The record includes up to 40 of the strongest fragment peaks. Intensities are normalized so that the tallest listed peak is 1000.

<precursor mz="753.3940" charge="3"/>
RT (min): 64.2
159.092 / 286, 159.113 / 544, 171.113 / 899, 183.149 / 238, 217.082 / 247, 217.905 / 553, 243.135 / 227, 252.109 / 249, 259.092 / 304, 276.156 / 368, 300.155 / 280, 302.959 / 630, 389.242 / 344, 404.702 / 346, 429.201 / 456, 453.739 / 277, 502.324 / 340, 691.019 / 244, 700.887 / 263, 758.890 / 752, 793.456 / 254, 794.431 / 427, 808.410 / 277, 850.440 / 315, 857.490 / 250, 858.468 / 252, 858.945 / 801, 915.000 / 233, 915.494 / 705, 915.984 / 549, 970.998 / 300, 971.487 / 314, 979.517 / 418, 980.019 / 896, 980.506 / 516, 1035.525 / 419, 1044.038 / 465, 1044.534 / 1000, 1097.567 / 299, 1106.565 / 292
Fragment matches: y2+ 276.156, y3+ 389.242, y4+ 502.324, y6+ 794.431, y12++ 758.890, y13++ 808.410, y14++ 858.945, y15++ 915.494, y16++ 980.019, y17++ 1044.534, b2+ 171.113, b3+ 300.155, b4+ 429.201, y14-NH3++ 850.440, y16-H2O++ 970.998, y16-NH3++ 971.487, y17-H2O++ 1035.525, internal LE 243.135, internal HN 252.109, internal EE 259.092
Interpretation: GLEEITVHNKDEVYQ[Deamidated]ILEK (confidence 75%); alternatively GLEEITVHN[Deamidated]KDEVYQILEK (confidence 10%); alternatively none of these (confidence 15%)
The site of the modification is ambiguous.
Species: Homo sapiens
Observed mass: 2257.160 Da

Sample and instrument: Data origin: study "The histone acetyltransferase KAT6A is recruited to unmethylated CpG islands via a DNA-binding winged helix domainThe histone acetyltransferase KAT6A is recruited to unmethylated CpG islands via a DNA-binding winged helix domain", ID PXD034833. The sample was taken from Homo sapiens. Affinity purification–mass spectrometry to identify interaction partners of the histone acetyltransferase KAT6A. FLAG-HA-tagged wild-type KAT6A, a winged helix WH1 KQ-AA DNA-binding mutant and a FLAG-HA-GFP control were stably expressed in HEK293 cells and immunoprecipitated, in biological triplicates. Sample details: strain: HEK293; material: cells; extract: FLAG immunoprecipitation. Proteolytic enzyme: trypsin. The instrument was Q Exactive HF, and the fragmentation method was HCD.